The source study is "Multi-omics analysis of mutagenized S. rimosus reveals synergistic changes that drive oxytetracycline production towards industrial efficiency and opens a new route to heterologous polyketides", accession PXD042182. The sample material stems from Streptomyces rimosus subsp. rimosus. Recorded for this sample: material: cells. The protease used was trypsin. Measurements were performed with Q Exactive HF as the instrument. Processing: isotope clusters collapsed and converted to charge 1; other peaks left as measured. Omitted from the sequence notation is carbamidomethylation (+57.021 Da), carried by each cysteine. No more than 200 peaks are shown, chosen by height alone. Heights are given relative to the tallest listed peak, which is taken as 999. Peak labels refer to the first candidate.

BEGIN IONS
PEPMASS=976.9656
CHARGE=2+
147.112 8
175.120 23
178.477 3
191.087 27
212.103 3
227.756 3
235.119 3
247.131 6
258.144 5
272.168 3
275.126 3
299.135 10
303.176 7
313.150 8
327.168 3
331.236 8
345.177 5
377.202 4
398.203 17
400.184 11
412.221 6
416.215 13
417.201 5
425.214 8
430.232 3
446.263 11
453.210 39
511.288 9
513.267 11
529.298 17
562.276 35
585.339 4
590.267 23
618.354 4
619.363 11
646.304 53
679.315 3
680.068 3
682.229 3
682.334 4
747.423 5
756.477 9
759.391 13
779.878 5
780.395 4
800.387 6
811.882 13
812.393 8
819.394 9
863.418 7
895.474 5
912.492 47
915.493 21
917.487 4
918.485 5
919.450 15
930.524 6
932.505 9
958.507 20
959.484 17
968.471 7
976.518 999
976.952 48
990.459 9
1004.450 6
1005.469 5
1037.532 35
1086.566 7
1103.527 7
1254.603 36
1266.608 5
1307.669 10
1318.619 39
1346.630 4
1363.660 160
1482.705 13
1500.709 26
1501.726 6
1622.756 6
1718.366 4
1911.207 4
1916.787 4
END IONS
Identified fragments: 175.120 y_1 +R, 990.459 y_9, 1266.608 y_11 +YI, 1363.660 y_12 +P, 682.334 y_12++, 1500.709 y_13 +H, 819.394 y_14++ +H, 919.450 y_16++ +SI, 453.210 b_4, 590.267 b_5 +H, 1346.630 y_12-NH3, 425.214 a_4, 562.276 a_5
Best hit: DSIHHPYIAGHGYACVR (almost certain, 98%)
Formula: C86H125N27O24S
Bond coverage: 7 of 16
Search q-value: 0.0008
Organism: Streptomyces rimosus
Neutral mass: 1951.917 Da
Stretches of unproven order: S2-I3, Y7-I8, A9-V16